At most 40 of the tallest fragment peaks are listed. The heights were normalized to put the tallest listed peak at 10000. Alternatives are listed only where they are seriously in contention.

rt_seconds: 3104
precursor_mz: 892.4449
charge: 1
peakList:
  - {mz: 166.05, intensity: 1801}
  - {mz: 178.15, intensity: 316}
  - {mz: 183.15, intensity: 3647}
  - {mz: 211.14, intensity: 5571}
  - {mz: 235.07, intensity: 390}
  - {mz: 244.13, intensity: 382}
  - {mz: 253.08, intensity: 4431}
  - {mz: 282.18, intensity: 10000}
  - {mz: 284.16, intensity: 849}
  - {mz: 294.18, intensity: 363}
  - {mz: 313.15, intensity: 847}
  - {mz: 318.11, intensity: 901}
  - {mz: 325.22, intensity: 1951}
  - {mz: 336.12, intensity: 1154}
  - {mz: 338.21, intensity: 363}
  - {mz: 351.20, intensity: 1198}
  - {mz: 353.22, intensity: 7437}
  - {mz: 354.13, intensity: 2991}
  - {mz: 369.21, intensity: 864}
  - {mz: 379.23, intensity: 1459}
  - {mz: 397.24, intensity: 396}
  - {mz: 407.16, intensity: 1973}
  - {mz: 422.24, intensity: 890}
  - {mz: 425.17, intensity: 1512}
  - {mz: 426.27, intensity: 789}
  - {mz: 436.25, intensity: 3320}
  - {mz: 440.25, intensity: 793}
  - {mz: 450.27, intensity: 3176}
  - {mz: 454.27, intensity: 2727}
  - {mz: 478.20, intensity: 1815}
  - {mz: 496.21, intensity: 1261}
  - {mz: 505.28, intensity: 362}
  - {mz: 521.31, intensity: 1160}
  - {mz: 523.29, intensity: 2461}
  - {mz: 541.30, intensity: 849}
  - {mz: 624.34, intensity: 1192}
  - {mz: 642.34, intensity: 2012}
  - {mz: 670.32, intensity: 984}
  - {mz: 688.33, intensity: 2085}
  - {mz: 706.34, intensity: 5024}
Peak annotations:
166.05 → y1
253.08 → y2
354.13 → y3
425.17 → y4
496.21 → y5
706.34 → y7
284.16 → b3
397.24 → b4
235.07 → y2-H2O
336.12 → y3-H2O
407.16 → y4-H2O
478.20 → y5-H2O
642.34 → y7-CH4SO
688.33 → y7-H2O
379.23 → b4-H2O
450.27 → b5-H2O
521.31 → b6-H2O
244.13 → AAT internal
282.18 → PLA internal
353.22 → PLAA internal
454.27 → PLAAT internal
541.30 → PLAATS internal
Interpretation: SVPLAATSM(ox), 99%
Calculated monoisotopic mass: 891.4372 Da; Mass error: +0.5 ppm; Backbone bonds with an ion: 7 of 8; Taxon: Homo sapiens; Precursor neutral mass: 891.438 Da

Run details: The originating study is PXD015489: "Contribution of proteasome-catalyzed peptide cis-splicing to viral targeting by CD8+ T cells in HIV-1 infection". The sample originates from Homo sapiens. Recorded for this sample: strain: CD4.221 HLA-C*03:03 transfectant; material: B cell line cells; treatment: HIV-1 NL4-3 infection; extract: HLA class I-bound peptides (W6/32 immunoprecipitation). No digest: the peptides were measured without adding a protease. Instrument of acquisition: Orbitrap Fusion Lumos.